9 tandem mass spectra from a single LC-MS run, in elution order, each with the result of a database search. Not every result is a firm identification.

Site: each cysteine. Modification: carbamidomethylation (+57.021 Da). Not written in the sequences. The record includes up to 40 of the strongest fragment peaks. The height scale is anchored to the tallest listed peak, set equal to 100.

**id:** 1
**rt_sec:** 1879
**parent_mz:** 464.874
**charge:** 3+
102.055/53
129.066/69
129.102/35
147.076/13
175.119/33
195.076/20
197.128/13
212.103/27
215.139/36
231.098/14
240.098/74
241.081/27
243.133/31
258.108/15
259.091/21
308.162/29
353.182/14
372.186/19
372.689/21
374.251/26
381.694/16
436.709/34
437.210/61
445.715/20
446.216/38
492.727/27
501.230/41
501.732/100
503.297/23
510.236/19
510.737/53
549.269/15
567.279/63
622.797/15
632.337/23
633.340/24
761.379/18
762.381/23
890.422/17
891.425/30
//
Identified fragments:
| m/z | ion |
|---|---|
| 102.055 | a(1) |
| 175.119 | y(1) |
| 231.098 | a(2) |
| 241.081 | b(2)-H2O |
| 259.091 | b(2) |
| 372.689 | y(6)-H2O(2+) |
| 381.694 | y(6)(2+) |
| 437.210 | y(7)-H2O(2+) |
| 446.216 | y(7)(2+) |
| 501.732 | y(8)-H2O(2+) |
| 510.737 | y(8)(2+) |
| 762.381 | y(6) |
| 891.425 | y(7) |
Peptide call: EENEEKQAMER [99%]
Intensity explained: 39%
Bond coverage: 5 of 10
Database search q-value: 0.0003
From protein: 1-phosphatidylinositol 3-phosphate 5-kinase (Pikfyve, Q9Z1T6)
Protein's organism: Mus musculus
Residues whose order the peaks leave open: K6-E10

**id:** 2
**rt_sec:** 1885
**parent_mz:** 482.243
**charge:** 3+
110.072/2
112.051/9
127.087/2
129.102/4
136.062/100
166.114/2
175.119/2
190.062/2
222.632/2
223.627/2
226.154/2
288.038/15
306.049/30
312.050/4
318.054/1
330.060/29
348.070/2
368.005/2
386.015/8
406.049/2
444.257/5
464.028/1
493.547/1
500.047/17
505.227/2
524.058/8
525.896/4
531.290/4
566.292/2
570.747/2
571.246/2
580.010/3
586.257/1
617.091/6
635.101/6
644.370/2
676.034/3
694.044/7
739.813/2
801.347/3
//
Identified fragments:
| m/z | ion |
|---|---|
| 175.119 | y(1) |
| 222.632 | y(4)(2+) |
| 444.257 | y(4) |
| 531.290 | y(5) |
| 586.257 | b(5) |
| 644.370 | y(6) |
| 801.347 | b(7) |
Peptide call: ARNDESQLSPATR [90%]
Intensity explained: 6%
Bond coverage: 5 of 12
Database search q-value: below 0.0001
From protein: Plectin (Plec, Q9QXS1)
Protein's organism: Mus musculus
Residues whose order the peaks leave open: A1-E5, S6-Q7, P10-T12

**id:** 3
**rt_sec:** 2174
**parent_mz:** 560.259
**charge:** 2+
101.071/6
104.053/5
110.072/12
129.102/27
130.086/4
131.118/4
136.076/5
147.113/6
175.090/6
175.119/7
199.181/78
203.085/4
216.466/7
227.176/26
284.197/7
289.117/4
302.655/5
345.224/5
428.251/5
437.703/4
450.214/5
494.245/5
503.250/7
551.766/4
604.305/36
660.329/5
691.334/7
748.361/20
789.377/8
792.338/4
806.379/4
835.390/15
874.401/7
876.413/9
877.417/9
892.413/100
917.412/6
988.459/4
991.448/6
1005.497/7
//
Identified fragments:
| m/z | ion |
|---|---|
| 101.071 | Imm-Q |
| 104.053 | Imm-M |
| 175.090 | a(2) |
| 175.119 | y(1) |
| 203.085 | b(2) |
| 345.224 | y(3) |
| 450.214 | y(8)-H2O(2+) |
| 660.329 | y(6) |
| 789.377 | y(7) |
| 988.459 | y(9) |
Peptide call: MAQEEADGIR [90%]
Intensity explained: 11%
Bond coverage: 6 of 9
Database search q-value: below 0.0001
From protein: Sorting nexin-33 (Snx33, Q4VAA7)
Protein's organism: Mus musculus
Residues whose order the peaks leave open: E5-D7, G8-I9
Probable co-eluting peptide: LLGSGSPSSSAR [z=2] - b(2) 227.176, b(3) 284.197, b(5) 428.251, y(6) 604.305, y(7) 691.334, y(8) 748.361, y(9) 835.390, y(10) 892.413, y(11) 1005.497

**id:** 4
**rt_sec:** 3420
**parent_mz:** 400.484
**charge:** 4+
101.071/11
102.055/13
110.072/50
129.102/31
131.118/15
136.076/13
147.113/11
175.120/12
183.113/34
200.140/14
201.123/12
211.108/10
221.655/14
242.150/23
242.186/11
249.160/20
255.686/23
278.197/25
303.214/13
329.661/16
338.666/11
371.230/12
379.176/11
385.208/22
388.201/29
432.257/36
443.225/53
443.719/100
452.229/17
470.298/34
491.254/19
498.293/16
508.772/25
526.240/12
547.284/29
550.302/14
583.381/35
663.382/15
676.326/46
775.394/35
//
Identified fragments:
| m/z | ion |
|---|---|
| 101.071 | Imm-Q |
| 102.055 | Imm-E |
| 129.102 | y(1)-H2O |
| 147.113 | y(1) |
| 242.150 | int(LQ) |
| 242.186 | b(2) |
| 303.214 | y(2) |
| 329.661 | y(5)-H2O(2+) |
| 338.666 | y(5)(2+) |
| 371.230 | b(3) |
| 388.201 | y(6)(2+) |
| 432.257 | y(3) |
| 443.225 | y(7)-H2O(2+) |
| 443.719 | y(7)-NH3(2+) |
| 452.229 | y(7)(2+) |
| 470.298 | b(4) |
| 508.772 | y(8)(2+) |
| 547.284 | y(4) |
| 583.381 | b(5) |
| 676.326 | y(5) |
| 775.394 | y(6) |
Peptide call: LKEVLLQVEDERK [99%]
Intensity explained: 63%
Bond coverage: 11 of 12
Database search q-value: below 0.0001
From protein: Myosin-11 (Myh11, O08638)
Protein's organism: Mus musculus
Residues whose order the peaks leave open: L1-K2

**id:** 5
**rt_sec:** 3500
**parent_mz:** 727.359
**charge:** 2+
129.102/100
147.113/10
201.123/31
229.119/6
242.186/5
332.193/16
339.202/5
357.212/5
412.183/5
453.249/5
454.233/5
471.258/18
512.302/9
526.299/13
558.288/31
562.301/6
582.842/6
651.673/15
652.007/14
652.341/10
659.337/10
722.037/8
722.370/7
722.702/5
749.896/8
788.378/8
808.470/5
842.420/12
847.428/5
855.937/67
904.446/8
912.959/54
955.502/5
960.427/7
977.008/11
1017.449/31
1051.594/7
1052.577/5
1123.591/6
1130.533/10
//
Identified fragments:
| m/z | ion |
|---|---|
| 129.102 | y(1)-H2O |
| 147.113 | y(1) |
| 562.301 | y(10)(2+) |
| 842.420 | y(7) |
| 955.502 | y(8) |
| 1123.591 | y(10) |
Peptide call: ESNPALGIDCLHK [90%]
Intensity explained: 23%
Bond coverage: 4 of 12
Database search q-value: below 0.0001
From protein: T-complex protein 1 subunit epsilon (Cct5, P80316)
Protein's organism: Mus musculus
Residues whose order the peaks leave open: E1-N3, P4-A5, G7-H12
Probable co-eluting peptide: DLKNPDRVLIGGDETPEGQK [z=3] - b(2) 229.119, y(3) 332.193, b(3) 357.212, b(4) 471.258, y(5) 558.288, y(6) 659.337, y(7) 788.378, y(9) 960.427, y(10) 1017.449, b(9) 1051.594, y(11) 1130.533

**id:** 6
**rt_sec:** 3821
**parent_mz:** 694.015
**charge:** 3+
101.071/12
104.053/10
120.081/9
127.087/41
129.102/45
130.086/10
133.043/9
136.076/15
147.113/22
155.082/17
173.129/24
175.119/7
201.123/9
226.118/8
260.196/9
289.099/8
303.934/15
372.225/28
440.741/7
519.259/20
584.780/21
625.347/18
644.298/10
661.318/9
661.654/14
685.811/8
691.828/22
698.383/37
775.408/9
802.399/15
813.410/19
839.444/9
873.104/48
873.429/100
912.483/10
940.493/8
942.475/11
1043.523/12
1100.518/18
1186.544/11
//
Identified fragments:
| m/z | ion |
|---|---|
| 101.071 | Imm-Q |
| 104.053 | Imm-M |
| 129.102 | y(1)-H2O |
| 130.086 | y(1)-NH3 |
| 147.113 | y(1) |
| 372.225 | y(3) |
| 519.259 | b(8)(2+) |
| 584.780 | b(9)(2+) |
| 625.347 | b(5) |
| 691.828 | b(11)(2+) |
| 698.383 | y(6) |
| 813.410 | y(7) |
| 912.483 | y(8) |
| 1043.523 | y(9) |
Peptide call: KRNPEPWEMVDPTQPQK [90%]
Intensity explained: 39%
Bond coverage: 7 of 16
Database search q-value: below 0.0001
From protein: Normal mucosa of esophagus-specific gene 1 protein (Nmes1, Q810Q5)
Protein's organism: Mus musculus
Residues whose order the peaks leave open: K1-E5, P6-E8, P12-Q14, P15-Q16

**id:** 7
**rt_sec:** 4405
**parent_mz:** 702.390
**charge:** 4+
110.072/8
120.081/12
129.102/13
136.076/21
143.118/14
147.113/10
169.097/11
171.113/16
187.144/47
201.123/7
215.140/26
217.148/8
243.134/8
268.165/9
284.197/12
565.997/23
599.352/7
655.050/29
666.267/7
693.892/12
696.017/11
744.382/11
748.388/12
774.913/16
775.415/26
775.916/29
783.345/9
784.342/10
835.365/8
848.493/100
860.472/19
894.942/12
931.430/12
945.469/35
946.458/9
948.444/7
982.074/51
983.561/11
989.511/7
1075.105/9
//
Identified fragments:
| m/z | ion |
|---|---|
| 110.072 | Imm-H |
| 143.118 | a(2) |
| 171.113 | b(2) |
| 268.165 | int(PAV) |
| 284.197 | b(3) |
| 565.997 | y(15)(3+) |
| 655.050 | y(18)(3+) |
| 693.892 | y(12)(2+) |
| 848.493 | y(15)(2+) |
| 982.074 | y(18)(2+) |
| 1075.105 | y(20)(2+) |
Peptide call: GLLSSAEGEPAVPVLSNHRPPQPLKGR [60%]

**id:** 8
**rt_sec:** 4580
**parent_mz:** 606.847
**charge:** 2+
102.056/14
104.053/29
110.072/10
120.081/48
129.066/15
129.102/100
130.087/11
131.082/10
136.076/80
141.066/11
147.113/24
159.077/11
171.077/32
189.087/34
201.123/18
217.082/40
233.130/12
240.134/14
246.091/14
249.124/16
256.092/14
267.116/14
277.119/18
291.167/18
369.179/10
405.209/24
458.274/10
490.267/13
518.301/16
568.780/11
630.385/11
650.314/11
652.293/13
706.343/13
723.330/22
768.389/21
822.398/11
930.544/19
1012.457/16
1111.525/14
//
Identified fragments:
| m/z | ion |
|---|---|
| 102.056 | Imm-E |
| 129.102 | y(1)-H2O |
| 130.087 | y(1)-NH3 |
| 147.113 | y(1) |
| 201.123 | y(2)-NH3 |
| 240.134 | b(2) |
| 369.179 | b(3) |
| 630.385 | y(6) |
Peptide call: [Gln->pyro-Glu]-QKETLEAVLAK [90%]
Intensity explained: 24%
Bond coverage: 4 of 10
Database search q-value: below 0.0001
From protein: L-fucose kinase (Fcsk, Q7TMC8)
Protein's organism: Mus musculus
Residues whose order the peaks leave open: Q1-K2, T4-L5, E6-A10
Probable co-eluting peptide: TDFDKVVDEYSLNSGK [z=3] - b(2) 217.082, y(3) 291.167, y(4) 405.209, b(6) 706.343, y(7) 768.389, y(9) 1012.457, y(10) 1111.525

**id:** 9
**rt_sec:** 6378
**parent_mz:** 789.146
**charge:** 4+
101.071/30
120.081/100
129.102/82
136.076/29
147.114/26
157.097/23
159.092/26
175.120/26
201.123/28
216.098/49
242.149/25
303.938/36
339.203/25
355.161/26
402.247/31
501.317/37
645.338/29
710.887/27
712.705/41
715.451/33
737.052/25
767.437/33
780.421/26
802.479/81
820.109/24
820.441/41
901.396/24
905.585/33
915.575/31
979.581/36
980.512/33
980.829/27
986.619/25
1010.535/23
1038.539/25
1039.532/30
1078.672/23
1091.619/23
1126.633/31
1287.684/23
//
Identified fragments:
| m/z | ion |
|---|---|
| 101.071 | Imm-Q |
| 120.081 | Imm-F |
| 129.102 | y(1)-H2O |
| 136.076 | Imm-Y |
| 147.114 | y(1) |
| 737.052 | y(20)(3+) |
| 1010.535 | y(9) |
Peptide call: LTAPSCSEVPLQGYQQALEASMKPFVSSK [60%]

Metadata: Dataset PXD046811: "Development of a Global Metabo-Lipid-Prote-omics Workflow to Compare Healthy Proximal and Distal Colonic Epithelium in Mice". Taxon: Mus musculus. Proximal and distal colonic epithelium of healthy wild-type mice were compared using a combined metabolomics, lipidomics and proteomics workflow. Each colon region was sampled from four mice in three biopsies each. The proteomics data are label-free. Experimental condition: genotype: wild type; health: healthy. Digestion: trypsin. Instrument: Q Exactive HF-X, HCD.